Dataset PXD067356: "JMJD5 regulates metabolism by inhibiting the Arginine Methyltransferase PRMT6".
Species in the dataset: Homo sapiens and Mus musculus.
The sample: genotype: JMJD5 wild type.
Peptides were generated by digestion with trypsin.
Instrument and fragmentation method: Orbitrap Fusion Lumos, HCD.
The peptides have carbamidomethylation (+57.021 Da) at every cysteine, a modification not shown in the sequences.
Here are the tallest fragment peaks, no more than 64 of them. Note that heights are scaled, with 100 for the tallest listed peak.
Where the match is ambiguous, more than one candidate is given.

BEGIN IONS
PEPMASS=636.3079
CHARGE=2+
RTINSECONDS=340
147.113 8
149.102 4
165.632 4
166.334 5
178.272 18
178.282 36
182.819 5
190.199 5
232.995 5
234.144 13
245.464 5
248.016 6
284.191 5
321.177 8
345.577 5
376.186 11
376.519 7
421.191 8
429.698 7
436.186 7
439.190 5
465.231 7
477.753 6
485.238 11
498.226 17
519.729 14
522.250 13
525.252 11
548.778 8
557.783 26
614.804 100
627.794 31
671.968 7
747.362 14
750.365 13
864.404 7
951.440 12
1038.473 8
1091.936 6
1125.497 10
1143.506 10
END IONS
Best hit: (+43.01)-NPRNPQGGSSSK, 90%
Modified residues: carbamylation on the N-terminus; Chemical formula: C49H82N20O20; Theoretical neutral mass: 1270.6014 Da; Taxon: Homo sapiens; Observed mass: 1270.601 Da; Stretches of unproven order: P2-N4, P5-Q6
Labelled peaks: 627.794 is p-NH3^2, 557.783 is y11^2, 747.362 is y8, 234.144 is y2, 522.250 is y6, 750.365 is b6, 951.440 is b9, 525.252 is b4, 1125.497 is b11, 321.177 is y3, 147.113 is y1, 548.778 is y11-H2O^2, 1038.473 is b10, 864.404 is b8, 465.231 is y5